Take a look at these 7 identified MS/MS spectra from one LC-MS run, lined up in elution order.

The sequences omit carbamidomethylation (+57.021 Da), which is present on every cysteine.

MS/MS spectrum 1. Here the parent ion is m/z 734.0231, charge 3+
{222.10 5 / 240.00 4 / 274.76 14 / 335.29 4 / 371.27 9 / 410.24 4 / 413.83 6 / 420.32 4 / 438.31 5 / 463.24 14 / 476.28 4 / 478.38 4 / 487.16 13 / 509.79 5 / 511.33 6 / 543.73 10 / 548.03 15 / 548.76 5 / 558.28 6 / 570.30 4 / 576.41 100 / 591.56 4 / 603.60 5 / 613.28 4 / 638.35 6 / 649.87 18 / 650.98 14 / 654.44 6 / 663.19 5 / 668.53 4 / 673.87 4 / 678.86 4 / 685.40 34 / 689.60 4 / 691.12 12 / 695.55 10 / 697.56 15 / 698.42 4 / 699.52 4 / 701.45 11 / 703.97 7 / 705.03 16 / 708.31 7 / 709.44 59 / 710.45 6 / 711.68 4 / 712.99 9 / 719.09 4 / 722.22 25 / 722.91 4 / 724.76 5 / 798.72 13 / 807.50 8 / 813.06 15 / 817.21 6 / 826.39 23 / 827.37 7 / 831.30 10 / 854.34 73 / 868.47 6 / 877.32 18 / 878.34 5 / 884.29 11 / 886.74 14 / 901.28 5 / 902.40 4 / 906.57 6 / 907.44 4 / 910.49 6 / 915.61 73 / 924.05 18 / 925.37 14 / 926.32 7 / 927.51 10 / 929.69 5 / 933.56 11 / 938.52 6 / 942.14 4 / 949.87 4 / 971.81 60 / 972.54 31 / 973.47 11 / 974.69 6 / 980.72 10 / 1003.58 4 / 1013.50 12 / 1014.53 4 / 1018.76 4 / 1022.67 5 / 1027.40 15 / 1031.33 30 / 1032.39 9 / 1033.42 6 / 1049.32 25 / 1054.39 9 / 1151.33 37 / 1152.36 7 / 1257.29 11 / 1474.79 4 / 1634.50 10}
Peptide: EKLGCQDAFPEVYDKICK [99%]
Ions assigned:
- 548.03: y4
- 274.76: y4²⁺
- 663.19: y5
- 826.39: y6
- 925.37: y7
- 463.24: y7²⁺
- 1054.39: y8
- 1151.33: y9
- 576.41: y9²⁺
- 649.87: y10²⁺
- 685.40: y11²⁺
- 886.74: y14²⁺
- 915.61: y15²⁺
- 971.81: y16²⁺
- 691.12: y17³⁺
- 371.27: b3
- 831.30: b7
- 1049.32: b9
- 638.35: b11²⁺
- 240.00: b2-H2O
- 884.29: b8-H2O
- 1031.33: b9-H2O
- 1634.50: b14-H2O
- 827.37: y6 M+1
- 926.32: y7 M+1
- 1032.39: b9-H2O M+1
- 1152.36: y9 M+1

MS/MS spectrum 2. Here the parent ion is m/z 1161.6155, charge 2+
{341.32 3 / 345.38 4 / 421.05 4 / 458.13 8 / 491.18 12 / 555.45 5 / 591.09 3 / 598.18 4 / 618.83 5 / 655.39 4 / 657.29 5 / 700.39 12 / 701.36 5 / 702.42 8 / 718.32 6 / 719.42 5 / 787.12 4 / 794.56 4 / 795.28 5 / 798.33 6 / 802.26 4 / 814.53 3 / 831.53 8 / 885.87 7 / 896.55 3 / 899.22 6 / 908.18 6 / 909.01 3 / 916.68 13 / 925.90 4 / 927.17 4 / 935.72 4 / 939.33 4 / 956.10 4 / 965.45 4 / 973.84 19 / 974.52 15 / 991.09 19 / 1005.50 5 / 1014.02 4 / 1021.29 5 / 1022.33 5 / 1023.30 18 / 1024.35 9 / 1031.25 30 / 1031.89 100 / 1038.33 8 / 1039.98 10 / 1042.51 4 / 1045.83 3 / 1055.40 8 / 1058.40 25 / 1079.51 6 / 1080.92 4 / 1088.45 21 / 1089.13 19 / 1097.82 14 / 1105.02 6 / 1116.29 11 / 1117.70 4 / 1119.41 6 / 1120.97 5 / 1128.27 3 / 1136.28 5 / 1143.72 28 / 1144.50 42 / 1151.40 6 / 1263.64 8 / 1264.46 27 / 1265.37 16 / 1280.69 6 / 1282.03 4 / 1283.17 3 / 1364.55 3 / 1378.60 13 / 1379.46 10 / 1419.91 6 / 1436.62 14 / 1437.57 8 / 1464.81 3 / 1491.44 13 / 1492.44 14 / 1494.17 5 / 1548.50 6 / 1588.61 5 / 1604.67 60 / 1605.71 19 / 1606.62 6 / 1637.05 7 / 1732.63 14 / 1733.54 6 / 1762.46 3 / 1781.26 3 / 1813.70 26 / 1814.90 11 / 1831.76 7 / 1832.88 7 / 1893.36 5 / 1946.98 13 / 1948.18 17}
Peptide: LVEALCAEHQINLIKVDDNK [99%]
Ions assigned:
- 491.18: y4
- 718.32: y6
- 1058.40: y9
- 1436.62: y12
- 991.09: y17²⁺
- 1055.40: y18²⁺
- 1105.02: y19²⁺
- 1023.30: b9
- 1151.40: b10
- 1264.46: b11
- 1378.60: b12
- 1604.67: b14
- 1831.76: b16
- 1946.98: b17
- 973.84: b17²⁺
- 1031.89: b18²⁺
- 1088.45: b19²⁺
- 1024.35: b9 M+1
- 1265.37: b11 M+1
- 1379.46: b12 M+1
- 1437.57: y12 M+1
- 1605.71: b14 M+1
- 1832.88: b16 M+1
- 1948.18: b17 M+1

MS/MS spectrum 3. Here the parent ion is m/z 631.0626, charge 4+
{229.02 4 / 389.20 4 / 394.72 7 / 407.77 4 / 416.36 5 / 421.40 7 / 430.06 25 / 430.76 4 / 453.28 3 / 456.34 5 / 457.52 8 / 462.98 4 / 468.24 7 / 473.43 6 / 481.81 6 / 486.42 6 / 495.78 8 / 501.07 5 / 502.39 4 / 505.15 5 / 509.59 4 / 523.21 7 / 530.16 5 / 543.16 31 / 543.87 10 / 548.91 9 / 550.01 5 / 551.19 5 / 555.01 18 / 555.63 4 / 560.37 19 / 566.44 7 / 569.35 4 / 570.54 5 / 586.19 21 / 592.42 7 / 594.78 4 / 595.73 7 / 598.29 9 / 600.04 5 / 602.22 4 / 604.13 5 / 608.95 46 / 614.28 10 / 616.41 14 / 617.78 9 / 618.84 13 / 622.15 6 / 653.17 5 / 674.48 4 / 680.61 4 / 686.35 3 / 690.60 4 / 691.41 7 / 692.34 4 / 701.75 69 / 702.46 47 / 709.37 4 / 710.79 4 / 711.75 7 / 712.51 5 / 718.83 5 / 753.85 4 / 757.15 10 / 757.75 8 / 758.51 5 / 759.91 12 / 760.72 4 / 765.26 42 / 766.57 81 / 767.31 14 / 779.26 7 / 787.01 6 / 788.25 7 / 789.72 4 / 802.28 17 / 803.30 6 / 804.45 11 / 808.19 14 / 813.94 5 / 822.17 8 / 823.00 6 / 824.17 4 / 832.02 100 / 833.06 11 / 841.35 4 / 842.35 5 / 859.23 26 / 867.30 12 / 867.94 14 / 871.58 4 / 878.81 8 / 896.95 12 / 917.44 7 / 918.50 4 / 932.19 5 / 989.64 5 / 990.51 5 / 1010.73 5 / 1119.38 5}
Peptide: VEKSTNEAMEWMNNKLNLQNK [99%]
Ions assigned:
- 389.20: y3
- 502.39: y4
- 616.41: y5
- 543.16: y9²⁺
- 608.95: y10²⁺
- 701.75: y11²⁺
- 766.57: y12²⁺
- 832.02: y13²⁺
- 555.01: y13³⁺
- 867.30: y14²⁺
- 765.26: y19³⁺
- 808.19: y20³⁺
- 229.02: b2
- 788.25: b7
- 495.78: b9²⁺
- 1119.38: b10
- 560.37: b10²⁺
- 896.95: b15²⁺
- 598.29: y5-H2O or b15³⁺
- 767.31: b13-NH3²⁺ or b13-H2O²⁺
- 859.23: b8 or y14-NH3²⁺

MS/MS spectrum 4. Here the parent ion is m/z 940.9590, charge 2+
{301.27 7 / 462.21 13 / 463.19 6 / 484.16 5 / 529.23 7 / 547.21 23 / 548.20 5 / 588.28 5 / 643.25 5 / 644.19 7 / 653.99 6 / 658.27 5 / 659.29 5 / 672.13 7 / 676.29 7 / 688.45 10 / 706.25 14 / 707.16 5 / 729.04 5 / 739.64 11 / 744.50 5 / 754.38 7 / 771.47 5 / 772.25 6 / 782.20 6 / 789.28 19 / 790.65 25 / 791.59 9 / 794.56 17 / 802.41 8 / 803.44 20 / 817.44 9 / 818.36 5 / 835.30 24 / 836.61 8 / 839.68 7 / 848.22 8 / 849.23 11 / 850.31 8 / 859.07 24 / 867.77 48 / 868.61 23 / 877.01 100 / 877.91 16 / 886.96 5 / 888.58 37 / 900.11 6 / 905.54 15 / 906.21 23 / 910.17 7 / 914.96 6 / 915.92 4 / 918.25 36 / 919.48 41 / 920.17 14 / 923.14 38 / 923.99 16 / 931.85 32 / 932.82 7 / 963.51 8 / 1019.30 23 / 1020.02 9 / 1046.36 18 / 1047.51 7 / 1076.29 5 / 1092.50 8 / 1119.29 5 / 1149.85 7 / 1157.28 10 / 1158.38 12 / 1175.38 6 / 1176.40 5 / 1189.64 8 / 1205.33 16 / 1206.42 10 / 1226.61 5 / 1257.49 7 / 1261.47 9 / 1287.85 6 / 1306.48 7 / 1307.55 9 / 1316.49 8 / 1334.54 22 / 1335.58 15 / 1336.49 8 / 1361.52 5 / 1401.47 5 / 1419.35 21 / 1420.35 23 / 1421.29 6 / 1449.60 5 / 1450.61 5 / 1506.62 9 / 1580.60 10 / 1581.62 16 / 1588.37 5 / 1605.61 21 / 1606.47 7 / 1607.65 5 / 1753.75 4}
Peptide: KGDMDELEKEMLSVEK [99%]
Ions assigned:
- 462.21: y4
- 706.25: y6
- 835.30: y7
- 963.51: y8
- 1092.50: y9
- 1334.54: y11
- 1449.60: y12
- 1580.60: y13
- 877.01: y15²⁺
- 676.29: b6
- 789.28: b7
- 918.25: b8
- 1046.36: b9
- 1175.38: b10
- 1306.48: b11
- 1506.62: b13
- 1605.61: b14
- 803.44: b14²⁺
- 1316.49: y11-H2O
- 529.23: b5-H2O
- 658.27: b6-H2O
- 772.25: b7-NH3
- 1158.38: b10-NH3
- 1401.47: b12-H2O
- 547.21: b5 or y9²⁺
- 867.77: b15²⁺ or y15-H2O²⁺
- 931.85: precursor-H2O²⁺
- 707.16: y6 M+1
- 1047.51: b9 M+1
- 1176.40: b10 M+1
- 1335.58: y11 M+1
- 1450.61: y12 M+1
- 1606.47: b14 M+1

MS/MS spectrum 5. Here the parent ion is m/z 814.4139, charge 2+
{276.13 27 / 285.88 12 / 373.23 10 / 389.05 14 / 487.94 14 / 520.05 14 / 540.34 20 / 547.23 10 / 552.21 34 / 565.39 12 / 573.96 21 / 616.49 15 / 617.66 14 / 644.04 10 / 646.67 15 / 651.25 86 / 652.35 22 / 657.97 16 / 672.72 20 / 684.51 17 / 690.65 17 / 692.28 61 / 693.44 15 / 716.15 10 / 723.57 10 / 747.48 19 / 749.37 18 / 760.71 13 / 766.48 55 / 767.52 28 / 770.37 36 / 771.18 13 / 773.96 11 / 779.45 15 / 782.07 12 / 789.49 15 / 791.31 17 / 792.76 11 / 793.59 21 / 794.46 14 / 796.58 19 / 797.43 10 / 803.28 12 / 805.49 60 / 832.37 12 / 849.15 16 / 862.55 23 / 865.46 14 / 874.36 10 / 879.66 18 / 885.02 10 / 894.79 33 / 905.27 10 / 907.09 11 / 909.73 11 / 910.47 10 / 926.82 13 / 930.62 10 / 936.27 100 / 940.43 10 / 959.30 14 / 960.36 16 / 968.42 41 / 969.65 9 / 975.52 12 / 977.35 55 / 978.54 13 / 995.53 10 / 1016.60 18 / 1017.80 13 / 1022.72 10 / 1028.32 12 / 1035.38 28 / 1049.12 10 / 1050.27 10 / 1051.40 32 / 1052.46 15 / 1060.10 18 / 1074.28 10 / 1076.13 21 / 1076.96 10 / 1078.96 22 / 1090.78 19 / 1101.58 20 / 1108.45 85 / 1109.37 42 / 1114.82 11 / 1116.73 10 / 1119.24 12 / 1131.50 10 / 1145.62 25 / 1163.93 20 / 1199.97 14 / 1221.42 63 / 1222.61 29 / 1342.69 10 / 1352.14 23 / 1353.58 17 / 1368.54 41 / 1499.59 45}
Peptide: KMFLGDAVDVFETR [99%]
Ions assigned:
- 276.13: y2
- 552.21: y4
- 651.25: y5
- 766.48: y6
- 865.46: y7
- 936.27: y8
- 1051.40: y9
- 1108.45: y10
- 1221.42: y11
- 1368.54: y12
- 1499.59: y13
- 692.28: b6
- 977.35: b9
- 389.05: b3-H2O
- 959.30: b9-H2O
- 960.36: b9-NH3
- 805.49: precursor-H2O²⁺
- 652.35: y5 M+1
- 693.44: b6 M+1
- 767.52: y6 M+1
- 978.54: b9 M+1
- 1052.46: y9 M+1
- 1109.37: y10 M+1
- 1222.61: y11 M+1

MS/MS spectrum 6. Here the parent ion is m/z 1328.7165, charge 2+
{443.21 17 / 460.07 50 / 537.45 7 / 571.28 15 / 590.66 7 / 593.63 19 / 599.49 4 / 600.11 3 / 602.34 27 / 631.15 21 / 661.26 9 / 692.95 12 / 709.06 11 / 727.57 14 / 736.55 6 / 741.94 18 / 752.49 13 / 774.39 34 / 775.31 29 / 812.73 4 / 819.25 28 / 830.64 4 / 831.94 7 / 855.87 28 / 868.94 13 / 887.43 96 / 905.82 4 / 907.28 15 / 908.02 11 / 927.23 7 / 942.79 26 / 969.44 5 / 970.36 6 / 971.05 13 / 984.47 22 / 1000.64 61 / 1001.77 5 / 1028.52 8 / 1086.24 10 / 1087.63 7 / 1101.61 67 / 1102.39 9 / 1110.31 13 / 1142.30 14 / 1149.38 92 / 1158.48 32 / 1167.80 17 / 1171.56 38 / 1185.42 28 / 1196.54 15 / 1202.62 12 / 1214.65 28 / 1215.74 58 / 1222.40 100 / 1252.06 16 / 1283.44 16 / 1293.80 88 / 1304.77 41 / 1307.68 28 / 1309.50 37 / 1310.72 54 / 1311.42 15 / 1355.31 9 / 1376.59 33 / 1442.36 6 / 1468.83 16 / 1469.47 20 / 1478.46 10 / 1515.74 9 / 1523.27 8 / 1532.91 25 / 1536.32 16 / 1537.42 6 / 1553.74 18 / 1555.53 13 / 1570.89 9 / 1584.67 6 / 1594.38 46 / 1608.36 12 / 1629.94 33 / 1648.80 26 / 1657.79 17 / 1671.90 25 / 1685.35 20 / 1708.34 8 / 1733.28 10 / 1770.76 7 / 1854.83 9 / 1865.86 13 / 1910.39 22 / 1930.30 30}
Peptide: VIFPAAEDKDQDLITIIGKEDAVR [99%]
Ions assigned:
- 460.07: y4
- 774.39: y7
- 887.43: y8
- 1000.64: y9
- 1101.61: y10
- 1570.89: y14
- 1149.38: y21²⁺
- 599.49: b6
- 443.21: y4-NH3
- 1310.72: y12-NH3
- 1196.54: b11-H2O
- 571.28: y5-H2O or a6
- 1214.65: y11 or b11
- 1001.77: y9 M+1

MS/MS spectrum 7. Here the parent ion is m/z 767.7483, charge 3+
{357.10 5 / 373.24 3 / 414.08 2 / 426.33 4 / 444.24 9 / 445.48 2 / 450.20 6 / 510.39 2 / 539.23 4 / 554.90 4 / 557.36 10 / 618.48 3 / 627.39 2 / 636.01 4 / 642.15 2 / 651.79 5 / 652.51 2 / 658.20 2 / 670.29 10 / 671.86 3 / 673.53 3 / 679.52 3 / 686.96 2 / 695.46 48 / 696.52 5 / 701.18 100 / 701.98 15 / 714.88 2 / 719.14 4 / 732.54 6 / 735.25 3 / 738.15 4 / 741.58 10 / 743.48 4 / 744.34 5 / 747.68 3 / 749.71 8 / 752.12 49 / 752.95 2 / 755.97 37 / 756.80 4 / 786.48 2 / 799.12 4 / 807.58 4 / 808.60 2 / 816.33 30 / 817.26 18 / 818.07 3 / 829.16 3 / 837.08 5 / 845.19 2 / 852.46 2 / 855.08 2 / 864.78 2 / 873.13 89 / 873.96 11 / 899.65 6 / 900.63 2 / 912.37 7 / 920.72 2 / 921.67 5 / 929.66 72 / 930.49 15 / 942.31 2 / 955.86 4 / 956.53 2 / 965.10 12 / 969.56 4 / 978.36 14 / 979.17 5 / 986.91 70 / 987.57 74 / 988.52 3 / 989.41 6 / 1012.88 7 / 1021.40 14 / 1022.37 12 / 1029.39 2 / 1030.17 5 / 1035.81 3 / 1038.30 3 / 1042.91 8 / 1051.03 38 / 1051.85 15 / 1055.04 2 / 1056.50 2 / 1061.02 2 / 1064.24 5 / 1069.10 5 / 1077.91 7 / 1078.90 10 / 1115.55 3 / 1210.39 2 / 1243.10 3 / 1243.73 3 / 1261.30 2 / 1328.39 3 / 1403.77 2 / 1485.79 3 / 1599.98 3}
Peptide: AEKDLLELSCNELRQELLK [99%]
Ions assigned:
- 373.24: y3
- 786.48: y6
- 899.65: y7
- 695.46: y11²⁺
- 752.12: y12²⁺
- 816.33: y13²⁺
- 873.13: y14²⁺
- 929.66: y15²⁺
- 986.91: y16²⁺
- 1051.03: y17²⁺
- 701.18: y17³⁺
- 444.24: b4
- 557.36: b5
- 670.29: b6
- 965.10: b16²⁺
- 1021.40: b17²⁺
- 1042.91: y17-NH3²⁺
- 978.36: y16-H2O²⁺ or y16-NH3²⁺

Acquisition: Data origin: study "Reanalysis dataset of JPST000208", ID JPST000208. The sample is from Homo sapiens. Sample details: material: cultured cells; health: colorectal cancer; mixed cell lines: SW480 (non-metastatic) and SW620 (metastatic). Digestion enzyme: trypsin. The instrument used was LTQ Orbitrap Velos. The fragment scans are low resolution (about ±0.5 m/z).